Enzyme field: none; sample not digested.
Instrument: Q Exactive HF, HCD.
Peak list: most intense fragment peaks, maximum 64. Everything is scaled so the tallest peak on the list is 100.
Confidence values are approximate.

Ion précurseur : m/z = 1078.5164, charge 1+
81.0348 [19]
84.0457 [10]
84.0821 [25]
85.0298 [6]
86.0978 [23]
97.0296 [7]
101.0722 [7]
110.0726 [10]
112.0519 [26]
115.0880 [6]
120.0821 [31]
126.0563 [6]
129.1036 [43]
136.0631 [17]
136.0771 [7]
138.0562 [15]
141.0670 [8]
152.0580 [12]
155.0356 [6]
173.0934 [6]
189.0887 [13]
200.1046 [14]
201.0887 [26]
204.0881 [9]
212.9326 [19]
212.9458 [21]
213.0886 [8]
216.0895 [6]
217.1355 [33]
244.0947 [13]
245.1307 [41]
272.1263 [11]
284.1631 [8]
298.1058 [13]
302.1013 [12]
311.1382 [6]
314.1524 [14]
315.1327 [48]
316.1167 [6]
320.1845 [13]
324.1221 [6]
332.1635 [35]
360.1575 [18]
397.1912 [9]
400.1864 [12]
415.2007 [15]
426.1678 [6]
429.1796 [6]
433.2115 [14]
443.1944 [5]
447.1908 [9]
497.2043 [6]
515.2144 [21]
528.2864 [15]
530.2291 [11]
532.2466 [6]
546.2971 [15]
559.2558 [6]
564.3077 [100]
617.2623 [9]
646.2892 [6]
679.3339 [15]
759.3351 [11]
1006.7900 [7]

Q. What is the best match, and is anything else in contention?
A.
1. AEAQDPFSTL [very high]

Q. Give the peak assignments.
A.
y5: 564.3077
internal-AQD: 315.1327
internal-PFS: 332.1635
imm(F): 120.0821
b2: 201.0887
imm(L/I): 86.0978
b5: 515.2144
internal-DPF: 360.1575
y5-18: 546.2971
y6: 679.3339
internal-PFST: 433.2115
internal-PFS-18: 314.1524
y3: 320.1845
b4: 400.1864
b3: 272.1263
b7: 759.3351
imm(E-18): 84.0457
internal-DPFS: 447.1908
imm(Q): 101.0722
b5-18: 497.2043
a2: 173.0934

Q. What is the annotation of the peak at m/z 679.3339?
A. At m/z 679.3339: y6, corresponding to the last 6 residues (DPFSTL), charge 1+.